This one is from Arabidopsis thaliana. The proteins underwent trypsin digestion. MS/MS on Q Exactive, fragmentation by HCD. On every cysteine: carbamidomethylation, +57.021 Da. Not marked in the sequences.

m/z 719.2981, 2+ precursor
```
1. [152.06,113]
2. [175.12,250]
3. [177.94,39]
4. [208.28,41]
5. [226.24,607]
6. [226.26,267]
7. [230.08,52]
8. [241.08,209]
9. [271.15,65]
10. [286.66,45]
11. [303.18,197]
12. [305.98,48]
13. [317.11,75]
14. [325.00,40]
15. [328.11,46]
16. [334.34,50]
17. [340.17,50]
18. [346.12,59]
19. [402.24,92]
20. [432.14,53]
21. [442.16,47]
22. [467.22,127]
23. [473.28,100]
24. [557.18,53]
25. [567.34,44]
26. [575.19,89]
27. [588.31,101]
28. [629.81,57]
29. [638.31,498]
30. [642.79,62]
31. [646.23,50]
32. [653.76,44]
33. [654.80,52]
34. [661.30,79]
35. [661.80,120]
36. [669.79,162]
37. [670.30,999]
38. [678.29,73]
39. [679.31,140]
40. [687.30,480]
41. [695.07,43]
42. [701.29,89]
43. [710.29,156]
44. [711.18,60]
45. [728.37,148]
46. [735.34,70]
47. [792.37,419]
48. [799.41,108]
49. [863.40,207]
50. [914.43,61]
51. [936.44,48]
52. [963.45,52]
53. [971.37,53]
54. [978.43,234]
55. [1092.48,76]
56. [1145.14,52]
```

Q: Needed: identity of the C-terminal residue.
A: R, arginine.

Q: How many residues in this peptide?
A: The peptide is 13 residues long.

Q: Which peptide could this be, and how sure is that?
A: (ac)-TDSNDAGM(ox)DAVQR 99%

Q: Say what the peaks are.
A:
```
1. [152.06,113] unknown
2. [175.12,250] y1
3. [177.94,39] unknown
4. [208.28,41] unknown
5. [226.24,607] unknown
6. [226.26,267] unknown
7. [230.08,52] unknown
8. [241.08,209] b2-H2O
9. [271.15,65] unknown
10. [286.66,45] unknown
11. [303.18,197] y2
12. [305.98,48] unknown
13. [317.11,75] internal DSN
14. [325.00,40] unknown
15. [328.11,46] b3-H2O
16. [334.34,50] unknown
17. [340.17,50] unknown
18. [346.12,59] b3
19. [402.24,92] y3
20. [432.14,53] internal DSND
21. [442.16,47] b4-H2O
22. [467.22,127] unknown
23. [473.28,100] y4
24. [557.18,53] b5-H2O
25. [567.34,44] unknown
26. [575.19,89] b5
27. [588.31,101] y5
28. [629.81,57] unknown
29. [638.31,498] unknown
30. [642.79,62] unknown
31. [646.23,50] b6
32. [653.76,44] unknown
33. [654.80,52] unknown
34. [661.30,79] unknown
35. [661.80,120] unknown
36. [669.79,162] unknown
37. [670.30,999] unknown
38. [678.29,73] unknown
39. [679.31,140] unknown
40. [687.30,480] precursor-CH4SO++
41. [695.07,43] unknown
42. [701.29,89] unknown
43. [710.29,156] precursor-H2O++
44. [711.18,60] unknown
45. [728.37,148] y7-CH4SO
46. [735.34,70] y6
47. [792.37,419] y7
48. [799.41,108] y8-CH4SO
49. [863.40,207] y8
50. [914.43,61] y9-CH4SO
51. [936.44,48] unknown
52. [963.45,52] unknown
53. [971.37,53] unknown
54. [978.43,234] y9
55. [1092.48,76] y10
56. [1145.14,52] unknown
```